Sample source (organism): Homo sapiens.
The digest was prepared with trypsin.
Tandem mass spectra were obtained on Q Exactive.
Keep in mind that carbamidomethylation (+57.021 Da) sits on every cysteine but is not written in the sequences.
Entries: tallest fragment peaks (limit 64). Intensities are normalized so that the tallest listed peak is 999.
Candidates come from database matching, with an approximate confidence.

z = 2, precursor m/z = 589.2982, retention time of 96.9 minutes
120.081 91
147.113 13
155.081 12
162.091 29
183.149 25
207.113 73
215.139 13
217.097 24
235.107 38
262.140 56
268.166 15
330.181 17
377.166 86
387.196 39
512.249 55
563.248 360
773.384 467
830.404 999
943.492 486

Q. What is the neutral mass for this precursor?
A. Using (m/z − 1.00728) × 2, the mass is 1176.582 Da.

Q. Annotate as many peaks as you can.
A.
* 147.113 = y1 +K
* 262.140 = y2 +D
* 377.166 = y3 +D
* 563.248 = y4 +W
* 773.384 = y6 +PI
* 387.196 = y6^2+
* 830.404 = y7 +G
* 943.492 = y8 +L
* 235.107 = b2 +FS
* 217.097 = b2-H2O
* 330.181 = b3-H2O
* 207.113 = a2
* 155.081 = GP internal
* 268.166 = LGP internal
* 512.249 = PIWD internal
* 120.081 = imm(F)

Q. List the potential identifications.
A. FSLGPIWDDK
Assignment confidence: 99%
Also possible: none

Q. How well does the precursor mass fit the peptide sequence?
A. The m/z should be 589.2980 in theory, so the error is +0.3 ppm.

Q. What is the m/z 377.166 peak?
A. Assignment for m/z 377.166: y3, i.e. the last 3 residues (DDK), charge 1+.